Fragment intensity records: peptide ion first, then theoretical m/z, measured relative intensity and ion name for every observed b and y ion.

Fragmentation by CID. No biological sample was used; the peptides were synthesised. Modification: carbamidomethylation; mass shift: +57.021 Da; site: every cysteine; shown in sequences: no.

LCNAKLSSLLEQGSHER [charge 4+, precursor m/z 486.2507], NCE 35
175.119:2 <y1>,274.122:10 <b2>,293.141:2 <y5++>,304.162:2 <y2>,319.158:1 <y8+++>,350.694:4 <b6++>,357.170:6 <y6++>,394.210:3 <b7++>,414.874:2 <y11+++>,421.691:6 <y7++>,
437.726:2 <b8++>,441.220:4 <y3>,452.569:3 <y12+++>,459.202:4 <b4>,478.233:19 <y8++>,494.268:2 <b9++>,495.267:3 <y13+++>,518.946:6 <y14+++>,528.253:2 <y4>,534.775:9 <y9++>,
550.810:15 <b10++>,556.960:100 <y15+++>,578.291:12 <y10++>,585.274:8 <y5>,587.297:4 <b5>,589.961:1 <b16+++>,610.304:79 <y16+++>,615.332:8 <b11++>,621.807:20 <y11++>,678.349:10 <y12++>,
679.361:2 <b12++>,700.381:2 <b6>,713.333:4 <y6>,742.397:2 <y13++>,787.413:1 <b7>,842.375:3 <y7>,874.445:2 <b8>,987.529:1 <b9>

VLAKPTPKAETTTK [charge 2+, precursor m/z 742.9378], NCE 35
213.160:2 <b2>,248.160:1 <y2>,284.197:5 <b3>,412.292:2 <b4>,438.245:1 <y8++>,450.256:5 <y4>,509.345:1 <b5>,537.295:3 <y10++>,579.298:1 <y5>,601.343:14 <y11++>,
610.392:3 <b6>,619.361:1 <b12++>,636.862:17 <y12++>,650.336:2 <y6>,669.885:3 <b13++>,693.404:7 <y13++>,875.483:7 <y8>,976.531:2 <y9>,1035.620:6 <b10>,1073.584:100 <y10>,
1136.667:2 <b11>,1201.679:3 <y11>,1237.715:3 <b12>,1272.716:4 <y12>,1338.763:2 <b13>

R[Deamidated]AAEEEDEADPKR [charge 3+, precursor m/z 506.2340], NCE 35
175.119:3 <y1>,200.637:47 <y3++>,229.130:3 <b2>,258.150:2 <y4++>,293.669:14 <y5++>,300.167:2 <b3>,303.214:4 <y2>,358.190:14 <y6++>,400.267:19 <y3>,401.664:5 <b7++>,
415.704:11 <y7++>,480.225:30 <y8++>,501.704:3 <b9++>,515.294:4 <y4>,544.746:42 <y9++>,586.331:4 <y5>,609.268:84 <y10++>,644.786:100 <y11++>,671.792:8 <b12++>,680.305:32 <y12++>,
715.373:2 <y6>

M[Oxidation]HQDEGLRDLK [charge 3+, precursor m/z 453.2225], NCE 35
147.113:2 <y1>,260.197:28 <y2>,285.102:3 <b2>,351.219:2 <y6++>,415.740:8 <y7++>,528.187:8 <b4>,537.283:4 <y9++>,549.735:100 <b9++>,606.277:4 <b10++>

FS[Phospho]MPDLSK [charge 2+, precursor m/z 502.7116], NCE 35
147.113:2 <y1>,234.145:5 <y2>,280.158:2 <y5++>,315.074:15 <b2>,345.678:3 <y6++>,347.229:19 <y3>,446.115:100 <b3>,462.256:14 <y4>,543.167:3 <b4>,559.309:41 <y5>,
658.194:7 <b5>,690.349:30 <y6>,857.347:11 <y7>,858.310:7 <b7>

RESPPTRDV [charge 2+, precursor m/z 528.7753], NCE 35
233.113:4 <y2>,286.151:12 <b2>,342.687:3 <y6++>,373.183:19 <b3>,389.214:1 <y3>,412.722:40 <b7++>,450.725:4 <y8++>,470.236:100 <b4>,567.289:1 <b5>,587.315:2 <y5>,
668.336:9 <b6>,684.367:19 <y6>,771.400:21 <y7>,900.442:10 <y8>